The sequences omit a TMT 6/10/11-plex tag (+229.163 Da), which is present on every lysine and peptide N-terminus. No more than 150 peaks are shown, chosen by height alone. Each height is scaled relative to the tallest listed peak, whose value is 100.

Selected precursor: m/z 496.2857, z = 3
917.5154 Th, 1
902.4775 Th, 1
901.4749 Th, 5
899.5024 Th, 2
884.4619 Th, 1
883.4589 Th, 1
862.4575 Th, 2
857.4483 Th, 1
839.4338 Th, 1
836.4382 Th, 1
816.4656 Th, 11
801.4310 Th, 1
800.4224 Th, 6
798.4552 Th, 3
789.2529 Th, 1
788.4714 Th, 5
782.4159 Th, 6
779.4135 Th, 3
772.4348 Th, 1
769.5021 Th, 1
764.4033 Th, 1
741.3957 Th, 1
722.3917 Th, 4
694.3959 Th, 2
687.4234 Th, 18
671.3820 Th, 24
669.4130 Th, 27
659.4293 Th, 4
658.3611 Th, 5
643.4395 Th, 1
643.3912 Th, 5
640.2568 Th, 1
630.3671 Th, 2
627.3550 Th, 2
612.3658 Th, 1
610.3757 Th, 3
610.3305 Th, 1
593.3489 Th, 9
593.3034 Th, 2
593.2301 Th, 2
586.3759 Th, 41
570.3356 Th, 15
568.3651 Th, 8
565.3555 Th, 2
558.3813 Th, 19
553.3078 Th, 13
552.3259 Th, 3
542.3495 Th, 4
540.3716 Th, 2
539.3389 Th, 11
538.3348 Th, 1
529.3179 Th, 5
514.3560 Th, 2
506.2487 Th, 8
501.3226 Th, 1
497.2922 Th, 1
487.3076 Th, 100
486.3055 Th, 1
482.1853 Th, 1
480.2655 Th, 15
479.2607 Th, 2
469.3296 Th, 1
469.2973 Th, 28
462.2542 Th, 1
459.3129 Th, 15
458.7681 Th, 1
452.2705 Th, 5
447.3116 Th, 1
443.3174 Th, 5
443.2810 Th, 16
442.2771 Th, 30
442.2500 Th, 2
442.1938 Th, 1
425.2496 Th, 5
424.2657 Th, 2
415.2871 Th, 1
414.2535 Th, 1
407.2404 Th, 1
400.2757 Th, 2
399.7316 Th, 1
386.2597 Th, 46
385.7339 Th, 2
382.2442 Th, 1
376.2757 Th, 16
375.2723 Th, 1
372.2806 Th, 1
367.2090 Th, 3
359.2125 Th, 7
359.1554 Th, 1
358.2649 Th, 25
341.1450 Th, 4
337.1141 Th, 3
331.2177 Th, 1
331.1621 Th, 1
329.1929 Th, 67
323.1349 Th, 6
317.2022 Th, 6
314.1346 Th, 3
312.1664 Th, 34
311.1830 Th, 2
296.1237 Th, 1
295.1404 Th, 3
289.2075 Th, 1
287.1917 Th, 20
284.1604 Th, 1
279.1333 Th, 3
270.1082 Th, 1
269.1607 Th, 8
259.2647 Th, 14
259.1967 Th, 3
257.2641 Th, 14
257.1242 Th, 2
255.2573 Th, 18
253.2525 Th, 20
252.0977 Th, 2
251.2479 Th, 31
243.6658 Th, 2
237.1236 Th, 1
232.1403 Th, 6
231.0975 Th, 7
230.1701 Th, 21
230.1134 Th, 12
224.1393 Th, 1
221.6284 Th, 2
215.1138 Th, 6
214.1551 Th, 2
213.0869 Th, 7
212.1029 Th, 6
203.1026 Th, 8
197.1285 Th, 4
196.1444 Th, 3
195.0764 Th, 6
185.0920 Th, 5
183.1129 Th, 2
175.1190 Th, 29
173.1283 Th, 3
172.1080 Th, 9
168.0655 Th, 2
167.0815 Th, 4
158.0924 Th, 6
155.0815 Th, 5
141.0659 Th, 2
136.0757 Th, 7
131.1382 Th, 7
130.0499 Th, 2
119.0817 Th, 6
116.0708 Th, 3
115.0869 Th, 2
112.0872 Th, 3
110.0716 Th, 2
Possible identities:
1. GVTVTETQLPGR (99%)
Modified residues: only the fixed ones
Precursor mass error: -0.1 ppm
Share of listed intensity explained: 66%
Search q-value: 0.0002
From protein: SMP domain-containing protein (KIW84_065611, A0A9D4WDI4)
Location: 86-97
Taxon: Pisum sativum
Precursor neutral mass: 1485.835 Da
Order not shown by the fragments: none
Fragment annotation: 175.12 y1, 232.14 y2, 329.19 y3, 442.28 y4, 570.34 y5, 671.38 y6, 800.42 y7, 901.47 y8, 287.19 b1, 386.26 b2, 487.31 b3, 586.38 b4, 687.42 b5, 816.47 b6, 917.52 b7, 158.09 y1-NH3, 215.11 y2-NH3, 311.18 y3-H2O, 312.17 y3-NH3, 424.27 y4-H2O, 425.25 y4-NH3, 553.31 y5-NH3, 782.42 y7-H2O, 883.46 y8-H2O, 469.30 b3-H2O, 568.37 b4-H2O, 669.41 b5-H2O, 798.46 b6-H2O, 899.50 b7-H2O, 259.20 a1, 358.26 a2, 459.31 a3, 558.38 a4, 659.43 a5, 788.47 a6, 155.08 int. PG, 203.10 int. TE-CO, 212.10 int. TQ-H2O, 213.09 int. TE-H2O, 230.11 int. TQ, 231.10 int. TE, 341.15 int. ETQ-H2O, 359.16 int. ETQ, 112.09 imm(R-NH3), 230.17 tag ion, 131.14 tag reporter, 443.28 y4 13C, 801.43 y7 13C, 884.46 y8-H2O 13C, 902.48 y8 13C

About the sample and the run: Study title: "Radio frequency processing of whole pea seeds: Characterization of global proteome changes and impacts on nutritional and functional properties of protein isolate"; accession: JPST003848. The biological source of the sample is Lathyrus oleraceus subsp. oleraceus. The sample: material: seed protein isolate. The proteins underwent trypsin digestion. The instrument in this experiment was Q Exactive.